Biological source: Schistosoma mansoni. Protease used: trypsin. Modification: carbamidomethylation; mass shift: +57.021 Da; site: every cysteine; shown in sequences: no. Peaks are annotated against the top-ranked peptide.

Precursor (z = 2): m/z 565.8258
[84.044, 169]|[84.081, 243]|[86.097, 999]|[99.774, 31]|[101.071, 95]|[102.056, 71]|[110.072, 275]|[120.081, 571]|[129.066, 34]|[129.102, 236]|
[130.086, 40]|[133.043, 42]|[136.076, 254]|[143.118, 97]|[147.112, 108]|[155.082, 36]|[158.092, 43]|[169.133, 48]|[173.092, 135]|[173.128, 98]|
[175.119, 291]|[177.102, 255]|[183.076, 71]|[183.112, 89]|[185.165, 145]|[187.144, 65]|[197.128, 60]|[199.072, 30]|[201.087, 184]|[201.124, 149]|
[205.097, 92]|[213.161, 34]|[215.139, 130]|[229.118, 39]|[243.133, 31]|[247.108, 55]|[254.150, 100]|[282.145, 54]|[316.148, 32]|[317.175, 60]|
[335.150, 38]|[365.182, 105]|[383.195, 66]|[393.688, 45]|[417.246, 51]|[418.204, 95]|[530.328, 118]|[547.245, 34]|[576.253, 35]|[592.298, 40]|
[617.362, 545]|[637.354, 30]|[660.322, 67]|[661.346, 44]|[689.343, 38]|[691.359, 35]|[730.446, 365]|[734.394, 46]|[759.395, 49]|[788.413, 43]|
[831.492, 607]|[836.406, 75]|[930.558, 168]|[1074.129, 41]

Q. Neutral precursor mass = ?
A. Applying (m/z − 1.00728) × 2 yields 1129.637 Da.

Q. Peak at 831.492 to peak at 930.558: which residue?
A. For a gap of 99.066, the match is valine (V), with residue mass 99.068.

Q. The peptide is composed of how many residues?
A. It contains 10 residues.

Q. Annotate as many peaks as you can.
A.
* 86.097 = immonium L/I
* 831.492 = y7
* 617.362 = y5
* 730.446 = y6
* 175.119 = y1
* 201.087 = b2
* 84.044 = immonium E-H2O
* 930.558 = y8
* 201.124 = int VT
* 173.092 = a2
* 215.139 = int TL
* 530.328 = y4
* 173.128 = int VT-CO
* 183.112 = int VT-H2O
* 183.076 = b2-H2O
* 102.056 = a1
* 383.195 = b4-H2O
* 187.144 = int TL-CO
* 197.128 = int TL-H2O
* 282.145 = b3-H2O
* 417.246 = y3
* 158.092 = y1-NH3
* 243.133 = int LE

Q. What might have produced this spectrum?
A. EAVTLSLLER
Confidence: secure
Not ruled out: nothing close

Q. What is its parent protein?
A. Spliceosome-associated protein CWC27 homolog (A0A3Q0KIH3), residues 388 to 397.

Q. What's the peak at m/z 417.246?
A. Peak at m/z 417.246, assigned y3: the last 3 residues (LER), charge 1+.